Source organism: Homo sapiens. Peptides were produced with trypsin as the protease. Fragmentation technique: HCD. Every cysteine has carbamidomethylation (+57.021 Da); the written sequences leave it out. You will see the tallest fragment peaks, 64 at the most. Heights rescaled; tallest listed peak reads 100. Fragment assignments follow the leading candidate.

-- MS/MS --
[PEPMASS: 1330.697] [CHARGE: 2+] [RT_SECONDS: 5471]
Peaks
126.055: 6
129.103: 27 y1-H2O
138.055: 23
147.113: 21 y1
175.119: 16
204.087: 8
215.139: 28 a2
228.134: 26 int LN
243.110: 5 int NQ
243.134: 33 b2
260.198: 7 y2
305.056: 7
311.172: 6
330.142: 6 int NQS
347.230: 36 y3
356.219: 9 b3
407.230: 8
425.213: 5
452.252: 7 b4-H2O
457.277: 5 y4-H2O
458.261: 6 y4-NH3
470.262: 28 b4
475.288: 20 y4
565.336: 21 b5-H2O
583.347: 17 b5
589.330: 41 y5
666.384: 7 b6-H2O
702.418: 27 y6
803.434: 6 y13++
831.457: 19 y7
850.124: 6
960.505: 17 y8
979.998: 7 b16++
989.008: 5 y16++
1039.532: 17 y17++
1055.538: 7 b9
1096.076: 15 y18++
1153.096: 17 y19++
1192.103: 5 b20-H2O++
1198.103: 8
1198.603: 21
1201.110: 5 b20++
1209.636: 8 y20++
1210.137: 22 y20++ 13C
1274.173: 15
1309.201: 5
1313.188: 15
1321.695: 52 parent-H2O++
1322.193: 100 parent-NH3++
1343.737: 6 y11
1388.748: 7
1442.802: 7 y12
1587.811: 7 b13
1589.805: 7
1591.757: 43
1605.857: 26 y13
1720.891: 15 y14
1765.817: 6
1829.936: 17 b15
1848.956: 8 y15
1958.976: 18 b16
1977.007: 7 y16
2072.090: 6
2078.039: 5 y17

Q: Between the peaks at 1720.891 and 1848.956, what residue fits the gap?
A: Gap 128.065: glutamine (Q), residue mass 128.059.

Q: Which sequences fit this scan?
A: ELLNLTQQDYVNRIEELNQSLK
Reliability: 0.99
Could also be: -

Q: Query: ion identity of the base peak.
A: You are looking at parent-NH3++ at m/z 1322.193, which corresponds to the whole peptide after loss of ammonia.

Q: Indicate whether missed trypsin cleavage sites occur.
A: 1 (after R13).

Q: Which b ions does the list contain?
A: b2, b3, b4, b5, b9, b13, b15, b16 and b20.